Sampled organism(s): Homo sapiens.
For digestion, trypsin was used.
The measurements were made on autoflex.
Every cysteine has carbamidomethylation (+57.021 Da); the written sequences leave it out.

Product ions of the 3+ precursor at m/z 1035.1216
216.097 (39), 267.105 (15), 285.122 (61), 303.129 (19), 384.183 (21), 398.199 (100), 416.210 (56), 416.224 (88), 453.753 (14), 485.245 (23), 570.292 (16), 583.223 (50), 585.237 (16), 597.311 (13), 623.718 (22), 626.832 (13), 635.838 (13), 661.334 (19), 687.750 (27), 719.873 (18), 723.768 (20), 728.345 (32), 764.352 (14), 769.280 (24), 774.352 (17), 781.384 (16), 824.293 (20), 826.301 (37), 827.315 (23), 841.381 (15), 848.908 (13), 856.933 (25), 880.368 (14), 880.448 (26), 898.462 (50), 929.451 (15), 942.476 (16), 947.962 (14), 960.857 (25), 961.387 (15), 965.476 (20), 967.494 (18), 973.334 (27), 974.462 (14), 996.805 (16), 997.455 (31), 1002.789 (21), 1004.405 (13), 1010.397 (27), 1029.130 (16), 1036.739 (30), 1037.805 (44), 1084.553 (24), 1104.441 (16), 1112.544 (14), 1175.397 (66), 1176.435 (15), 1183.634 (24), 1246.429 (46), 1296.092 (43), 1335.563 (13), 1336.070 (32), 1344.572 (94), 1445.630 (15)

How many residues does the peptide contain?
The peptide has 31 residues.

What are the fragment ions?
416.22: y_4
583.22: y_5
769.28: y_7
826.30: y_8
973.33: y_9
1175.40: y_11
1246.43: y_12
623.72: y_12(2+)
687.75: y_13(2+)
824.29: y_16(2+)
960.86: y_19(2+)
1010.40: y_20(2+)
1344.57: y_27(2+)
216.10: b_2
303.13: b_3
416.21: b_4
728.35: b_7
898.46: b_9
1084.55: b_11
1183.63: b_12
485.25: y_5-H3PO4
1335.56: y_27-H2O(2+)
1336.07: y_27-NH3(2+)
285.12: b_3-H2O
398.20: b_4-H2O
781.38: b_8-H2O
880.45: b_9-H2O
967.49: b_10-H2O
1029.13: prec-H2O(3+)
384.18: PTNA internal

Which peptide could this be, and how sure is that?
NTSIPTNAVSVVSSVDSAQASDM(ox)GGES(ph)PGSR [very strong, 98%]

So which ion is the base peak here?
m/z: 398.199 | Ion: b_4-H2O | Description: the first 4 residues (NTSI), charge 1+ after loss of water

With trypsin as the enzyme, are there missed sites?
Missed sites: 0.

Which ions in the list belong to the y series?
y4, y5, y7, y8, y9, y11, y12, y13, y16, y19, y20 and y27.